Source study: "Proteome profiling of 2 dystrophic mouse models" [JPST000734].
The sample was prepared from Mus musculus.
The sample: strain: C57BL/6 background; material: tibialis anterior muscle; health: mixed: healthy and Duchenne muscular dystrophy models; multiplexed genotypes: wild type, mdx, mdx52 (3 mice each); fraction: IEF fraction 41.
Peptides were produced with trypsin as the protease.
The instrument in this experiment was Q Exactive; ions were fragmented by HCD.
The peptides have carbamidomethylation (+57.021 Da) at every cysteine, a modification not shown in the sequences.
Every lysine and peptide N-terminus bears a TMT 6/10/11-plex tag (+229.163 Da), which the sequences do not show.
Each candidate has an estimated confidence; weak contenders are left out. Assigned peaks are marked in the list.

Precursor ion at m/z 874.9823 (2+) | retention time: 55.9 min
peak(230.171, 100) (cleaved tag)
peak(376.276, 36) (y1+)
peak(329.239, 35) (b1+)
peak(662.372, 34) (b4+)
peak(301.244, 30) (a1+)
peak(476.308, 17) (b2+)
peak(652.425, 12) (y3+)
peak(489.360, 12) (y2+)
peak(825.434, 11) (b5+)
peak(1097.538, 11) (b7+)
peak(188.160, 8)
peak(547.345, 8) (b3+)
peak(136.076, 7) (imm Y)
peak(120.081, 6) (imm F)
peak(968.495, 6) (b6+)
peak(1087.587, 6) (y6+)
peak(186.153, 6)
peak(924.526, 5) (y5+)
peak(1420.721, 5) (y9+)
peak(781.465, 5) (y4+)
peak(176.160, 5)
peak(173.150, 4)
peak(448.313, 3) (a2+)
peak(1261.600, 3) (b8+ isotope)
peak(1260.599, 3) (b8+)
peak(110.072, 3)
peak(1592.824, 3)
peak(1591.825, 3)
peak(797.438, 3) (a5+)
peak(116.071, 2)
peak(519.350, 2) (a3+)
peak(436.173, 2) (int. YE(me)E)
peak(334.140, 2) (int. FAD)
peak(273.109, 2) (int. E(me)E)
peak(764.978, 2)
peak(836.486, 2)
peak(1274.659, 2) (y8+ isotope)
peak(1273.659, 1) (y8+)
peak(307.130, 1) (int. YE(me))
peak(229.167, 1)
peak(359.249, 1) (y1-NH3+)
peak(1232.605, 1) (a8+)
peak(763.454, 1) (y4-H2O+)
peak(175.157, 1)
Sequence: VFADYE(me)EYIK, strong
Modifications: methylation on E6
Monoisotopic mass: 1747.9438 Da
Bond coverage: 9 of 9
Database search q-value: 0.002
Precursor neutral mass: 1747.950 Da